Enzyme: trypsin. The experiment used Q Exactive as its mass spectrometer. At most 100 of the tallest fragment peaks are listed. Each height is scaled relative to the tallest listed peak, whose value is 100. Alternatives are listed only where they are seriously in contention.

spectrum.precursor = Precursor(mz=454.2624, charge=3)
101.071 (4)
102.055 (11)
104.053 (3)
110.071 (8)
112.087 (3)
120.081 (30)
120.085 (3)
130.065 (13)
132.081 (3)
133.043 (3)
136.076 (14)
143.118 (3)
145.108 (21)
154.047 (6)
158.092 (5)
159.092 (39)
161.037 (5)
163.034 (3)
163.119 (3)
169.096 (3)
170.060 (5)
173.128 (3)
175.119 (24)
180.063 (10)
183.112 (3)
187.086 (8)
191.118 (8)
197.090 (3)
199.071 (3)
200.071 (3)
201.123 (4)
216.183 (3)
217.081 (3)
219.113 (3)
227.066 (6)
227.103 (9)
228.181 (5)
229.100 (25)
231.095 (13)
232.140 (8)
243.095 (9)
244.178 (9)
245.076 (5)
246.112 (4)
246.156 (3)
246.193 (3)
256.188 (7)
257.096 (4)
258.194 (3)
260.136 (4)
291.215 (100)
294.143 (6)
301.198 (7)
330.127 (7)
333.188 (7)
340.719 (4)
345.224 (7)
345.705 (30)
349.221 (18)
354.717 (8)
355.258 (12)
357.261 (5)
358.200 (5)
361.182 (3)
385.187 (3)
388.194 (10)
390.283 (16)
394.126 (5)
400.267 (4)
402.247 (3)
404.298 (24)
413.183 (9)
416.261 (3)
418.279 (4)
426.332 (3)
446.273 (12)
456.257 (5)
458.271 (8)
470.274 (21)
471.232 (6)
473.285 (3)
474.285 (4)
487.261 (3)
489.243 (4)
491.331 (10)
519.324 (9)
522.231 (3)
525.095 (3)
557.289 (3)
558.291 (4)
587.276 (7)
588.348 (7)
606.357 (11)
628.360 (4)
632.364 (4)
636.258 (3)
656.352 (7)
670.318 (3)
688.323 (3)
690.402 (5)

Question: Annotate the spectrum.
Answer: E immonium (102.055), intact tag (145.108), W immonium (159.092), a1 (216.183), b1 (244.178), y1 (291.215), y2 (390.283), int PEW (413.183), b3 (470.274), y3 (491.331), y4-H2O (588.348), y4 (606.357), a4 (628.360), b4 (656.352)

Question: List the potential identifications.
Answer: (itraq4)-VPEWVDTVK(itraq4), 0.99

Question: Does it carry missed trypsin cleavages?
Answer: None were missed.

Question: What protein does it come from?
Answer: Small ribosomal subunit protein eS19 (Rps19, Q9CZX8), residues 30 to 38.